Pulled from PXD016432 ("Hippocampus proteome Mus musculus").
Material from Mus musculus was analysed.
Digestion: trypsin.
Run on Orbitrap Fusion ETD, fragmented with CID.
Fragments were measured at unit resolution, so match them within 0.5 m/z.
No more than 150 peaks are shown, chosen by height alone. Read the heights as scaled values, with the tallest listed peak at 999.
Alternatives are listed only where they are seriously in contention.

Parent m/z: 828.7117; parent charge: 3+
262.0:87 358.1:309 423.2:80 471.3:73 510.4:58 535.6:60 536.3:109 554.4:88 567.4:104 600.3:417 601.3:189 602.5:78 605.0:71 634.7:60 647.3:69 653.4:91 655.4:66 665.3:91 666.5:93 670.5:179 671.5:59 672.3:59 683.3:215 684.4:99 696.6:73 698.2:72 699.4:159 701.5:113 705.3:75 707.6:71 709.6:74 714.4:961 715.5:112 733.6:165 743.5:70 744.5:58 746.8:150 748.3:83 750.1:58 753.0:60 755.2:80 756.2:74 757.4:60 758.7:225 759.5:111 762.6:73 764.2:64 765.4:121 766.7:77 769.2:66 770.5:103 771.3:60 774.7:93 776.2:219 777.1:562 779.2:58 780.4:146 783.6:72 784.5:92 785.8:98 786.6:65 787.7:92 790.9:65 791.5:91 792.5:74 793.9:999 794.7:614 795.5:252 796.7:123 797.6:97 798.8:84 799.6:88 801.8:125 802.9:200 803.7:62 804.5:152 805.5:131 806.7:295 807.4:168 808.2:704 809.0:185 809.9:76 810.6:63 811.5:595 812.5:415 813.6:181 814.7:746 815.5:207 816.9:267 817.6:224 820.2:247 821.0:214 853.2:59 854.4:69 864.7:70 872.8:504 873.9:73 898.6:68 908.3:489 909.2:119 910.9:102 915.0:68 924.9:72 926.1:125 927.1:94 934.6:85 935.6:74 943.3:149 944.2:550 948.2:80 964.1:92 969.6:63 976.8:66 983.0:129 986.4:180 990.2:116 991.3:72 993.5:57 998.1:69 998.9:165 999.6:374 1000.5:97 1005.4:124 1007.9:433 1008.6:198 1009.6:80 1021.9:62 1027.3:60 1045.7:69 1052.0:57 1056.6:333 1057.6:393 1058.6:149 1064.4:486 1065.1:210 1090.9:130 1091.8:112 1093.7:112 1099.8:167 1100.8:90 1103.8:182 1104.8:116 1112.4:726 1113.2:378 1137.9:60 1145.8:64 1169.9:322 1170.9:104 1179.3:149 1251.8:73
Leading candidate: [Carbamyl]-NEAIQAAHDSVAQEGQC[Carbamidomethyl]RVDDK - likely
Ion assignments:
* 262.0 = y2
* 872.8 = y15^2+
* 908.3 = y16^2+
* 1007.9 = y18^2+
* 1064.4 = y19^2+
* 1099.8 = y20^2+
* 358.1 = b3
* 471.3 = b4
* 993.5 = b9
* 1112.4 = b20^2+
* 1169.9 = b21^2+
* 653.4 = y11^2+ or b6-NH3
* 670.5 = b6 or b18^3+